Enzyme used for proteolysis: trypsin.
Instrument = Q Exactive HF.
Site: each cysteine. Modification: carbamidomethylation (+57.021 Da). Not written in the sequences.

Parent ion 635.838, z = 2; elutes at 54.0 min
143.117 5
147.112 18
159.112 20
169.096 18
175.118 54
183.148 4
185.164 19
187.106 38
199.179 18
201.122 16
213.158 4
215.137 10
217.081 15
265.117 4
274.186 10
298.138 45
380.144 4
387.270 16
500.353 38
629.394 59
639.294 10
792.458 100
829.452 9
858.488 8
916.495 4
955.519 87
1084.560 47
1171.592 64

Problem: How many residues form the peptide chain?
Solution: Its length is 10 residues.

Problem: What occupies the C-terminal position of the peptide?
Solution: Residue: arginine (R).

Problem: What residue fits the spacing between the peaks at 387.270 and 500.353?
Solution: gap=113.083; residue=leucine or isoleucine (L/I); residue mass=113.084

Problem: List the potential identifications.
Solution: {"VSEYYELLVR": "99%"}

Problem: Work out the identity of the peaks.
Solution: 792.458 [y6], 955.519 [y7], 1171.592 [y9], 629.394 [y5], 175.118 [y1], 1084.560 [y8], 298.138 [b3-H2O], 500.353 [y4], 187.106 [b2], 159.112 [a2], 185.164 [int LV-CO], 169.096 [b2-H2O], 387.270 [y3], 217.081 [int SE], 274.186 [y2], 213.158 [int LV], 380.144 [int SEY]

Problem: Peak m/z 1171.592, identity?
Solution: m/z 1171.592 is identified as y9, representing the last 9 residues (SEYYELLVR), charge 1+.

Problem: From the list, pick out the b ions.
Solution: b2.